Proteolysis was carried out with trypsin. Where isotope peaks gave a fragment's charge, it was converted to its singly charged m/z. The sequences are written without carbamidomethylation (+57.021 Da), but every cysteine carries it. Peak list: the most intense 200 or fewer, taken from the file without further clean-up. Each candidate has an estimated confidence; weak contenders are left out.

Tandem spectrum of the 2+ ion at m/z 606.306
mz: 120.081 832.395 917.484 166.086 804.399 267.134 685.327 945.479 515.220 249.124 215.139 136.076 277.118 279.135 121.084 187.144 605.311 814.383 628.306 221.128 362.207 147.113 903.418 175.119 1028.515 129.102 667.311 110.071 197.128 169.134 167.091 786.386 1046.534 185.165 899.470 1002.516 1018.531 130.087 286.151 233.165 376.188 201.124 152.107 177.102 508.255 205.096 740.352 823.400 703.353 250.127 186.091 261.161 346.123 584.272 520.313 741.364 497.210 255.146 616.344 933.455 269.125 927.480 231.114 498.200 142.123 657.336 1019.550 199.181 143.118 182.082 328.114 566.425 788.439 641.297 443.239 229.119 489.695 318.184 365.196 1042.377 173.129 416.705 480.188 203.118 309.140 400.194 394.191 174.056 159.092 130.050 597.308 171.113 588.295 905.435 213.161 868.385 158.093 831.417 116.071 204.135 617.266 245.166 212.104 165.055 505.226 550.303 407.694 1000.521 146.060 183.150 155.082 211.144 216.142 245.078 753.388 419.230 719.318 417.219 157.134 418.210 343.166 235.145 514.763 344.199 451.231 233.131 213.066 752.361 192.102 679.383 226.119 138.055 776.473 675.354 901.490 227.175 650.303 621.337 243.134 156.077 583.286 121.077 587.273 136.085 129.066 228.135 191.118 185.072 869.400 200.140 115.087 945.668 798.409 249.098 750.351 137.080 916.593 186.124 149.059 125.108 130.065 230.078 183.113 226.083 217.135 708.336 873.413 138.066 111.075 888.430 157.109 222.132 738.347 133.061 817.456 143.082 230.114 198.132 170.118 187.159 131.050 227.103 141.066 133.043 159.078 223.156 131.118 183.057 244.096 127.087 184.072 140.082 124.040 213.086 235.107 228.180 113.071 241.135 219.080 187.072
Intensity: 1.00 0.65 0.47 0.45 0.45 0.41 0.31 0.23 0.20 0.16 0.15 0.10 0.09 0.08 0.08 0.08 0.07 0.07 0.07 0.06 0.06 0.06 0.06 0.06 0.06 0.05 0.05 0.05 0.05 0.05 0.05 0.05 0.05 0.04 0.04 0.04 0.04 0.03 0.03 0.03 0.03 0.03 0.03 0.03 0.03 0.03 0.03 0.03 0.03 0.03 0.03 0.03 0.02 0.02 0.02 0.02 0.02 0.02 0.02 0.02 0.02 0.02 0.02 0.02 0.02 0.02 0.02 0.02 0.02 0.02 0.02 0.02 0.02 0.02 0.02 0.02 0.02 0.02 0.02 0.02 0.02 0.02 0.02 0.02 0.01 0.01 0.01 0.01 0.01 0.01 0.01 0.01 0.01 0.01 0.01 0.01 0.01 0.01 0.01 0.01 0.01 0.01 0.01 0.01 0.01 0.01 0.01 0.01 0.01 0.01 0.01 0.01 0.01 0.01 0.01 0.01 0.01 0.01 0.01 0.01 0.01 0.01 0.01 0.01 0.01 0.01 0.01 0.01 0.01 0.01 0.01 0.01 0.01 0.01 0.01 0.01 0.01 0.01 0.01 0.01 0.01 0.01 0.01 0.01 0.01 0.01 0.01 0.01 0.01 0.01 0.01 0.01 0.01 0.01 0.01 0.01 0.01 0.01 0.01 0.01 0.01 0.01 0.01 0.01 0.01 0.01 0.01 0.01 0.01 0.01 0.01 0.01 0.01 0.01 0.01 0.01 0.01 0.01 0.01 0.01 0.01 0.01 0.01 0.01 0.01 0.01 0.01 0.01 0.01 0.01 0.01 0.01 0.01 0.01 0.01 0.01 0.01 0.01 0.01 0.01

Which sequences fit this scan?
ERNDLGFLTF (very strong, 99%)

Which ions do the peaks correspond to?
imm. F (120.081) | imm. F isotope (121.084) | internal LG-CO (143.118) | y1 (166.086) | y1 isotope (167.091) | internal LG (171.113) | internal GF-CO (177.102) | internal LT-CO (187.144) | internal LT-H2O (197.128) | internal LT-H2O isotope (198.132) | internal DL-CO (201.124) | internal GF (205.096) | internal LT (215.139) | internal LT isotope (216.142) | internal DL (229.119) | internal ND (230.078) | internal FL-CO (233.165) | y2-H2O (249.124) | y2-H2O isotope (250.127) | internal FL (261.161) | y2 (267.134) | b2-NH3 (269.125) | b2 (286.151) | internal LGF (318.184) | b6++ (343.166) | y3-H2O (362.207) | b3 (400.194) | b7-H2O++ (407.694) | b7++ (416.705) | internal GFLT (419.230) | b4-H2O (497.210) | b4-NH3 (498.200) | b9-H2O++ (514.763) | b4 (515.220) | b5 (628.306) | a6 (657.336) | b6-H2O (667.311) | y6-H2O (679.383) | b6 (685.327) | a7 (804.399) | b7-H2O (814.383) | b7 (832.395) | a8 (917.484) | b8 (945.479) | a9 (1018.531) | b9-H2O (1028.515) | b9 (1046.534)